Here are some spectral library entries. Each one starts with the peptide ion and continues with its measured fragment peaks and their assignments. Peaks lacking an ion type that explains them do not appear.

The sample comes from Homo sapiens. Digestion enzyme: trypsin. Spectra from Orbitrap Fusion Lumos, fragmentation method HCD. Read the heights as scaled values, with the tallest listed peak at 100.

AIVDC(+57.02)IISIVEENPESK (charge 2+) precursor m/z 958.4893
129.102 ... 84 (y1-H2O)
133.043 ... 29 (imm. C(cam))
147.113 ... 32 (y1)
157.133 ... 66 (a2)
185.128 ... 57 (b2)
389.148 ... 31 (int DC(+57.02)I)
460.241 ... 100 (y4)
559.255 ... 32 (b5)
574.281 ... 45 (y5)
703.329 ... 32 (y6)
832.373 ... 39 (y7)
931.434 ... 84 (y8)
1044.523 ... 41 (y9)
1131.550 ... 90 (y10)
1244.633 ... 90 (y11)
Est. probability: 0.99